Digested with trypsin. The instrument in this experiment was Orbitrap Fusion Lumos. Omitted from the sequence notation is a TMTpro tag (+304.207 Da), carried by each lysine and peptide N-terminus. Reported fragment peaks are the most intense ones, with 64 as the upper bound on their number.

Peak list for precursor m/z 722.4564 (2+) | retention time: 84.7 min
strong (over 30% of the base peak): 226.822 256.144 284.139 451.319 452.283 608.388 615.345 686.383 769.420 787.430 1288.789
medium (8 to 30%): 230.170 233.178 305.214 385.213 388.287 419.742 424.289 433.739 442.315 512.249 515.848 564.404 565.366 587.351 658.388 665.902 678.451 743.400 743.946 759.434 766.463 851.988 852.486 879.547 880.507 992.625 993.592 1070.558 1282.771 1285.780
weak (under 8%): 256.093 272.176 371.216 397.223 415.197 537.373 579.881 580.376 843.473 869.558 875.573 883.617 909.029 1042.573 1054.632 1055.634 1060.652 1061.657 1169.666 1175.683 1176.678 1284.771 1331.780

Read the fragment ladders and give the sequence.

The 2+ precursor ion, m/z 722.4564, has neutral mass 1442.898 Da.

y ions, from the C-terminus, starting at water plus a proton (19.018):
y1 451.319: +432.301 = K(+304.21)
y2 564.404: +113.085 = L/I
y4 766.463: +202.059 = perhaps A + M, or C + V, or D + S (order unknown)
y5 879.547: +113.084 = L/I
y6 992.625: +113.078 = L/I
Gap between the last y ion and the whole peptide (MH+): 451.28 = F with the terminal +304.21

b series, read from the N-terminus, starting from a proton (1.007):
b1 452.283: +451.276 = F with the terminal +304.21
b2 565.366: +113.083 = L/I
b3 678.451: +113.085 = L/I
b5 880.507: +202.056 = perhaps D + S (order unknown)
b6 993.592: +113.085 = L/I
Going from the last b ion to the whole peptide (MH+ minus water): 432.30 = K(+304.21)

The steps fix FLL<gap 202.056>LK, where a mass stands for residues that they leave open. Each L may be isoleucine.

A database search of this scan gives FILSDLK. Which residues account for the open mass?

SD weighs 202.059, for the gap of 202.056.
Its calculated mass is 1442.899 Da, and the precursor gives 1442.898.

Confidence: 90%
Peaks accounted for:
* 451.319 = y1
* 564.404 = y2
* 766.463 = y4
* 879.547 = y5
* 992.625 = y6
* 452.283 = b1
* 565.366 = b2
* 678.451 = b3
* 880.507 = b5
* 993.592 = b6
* 424.289 = a1
* 537.373 = a2
* 305.214 = whole tag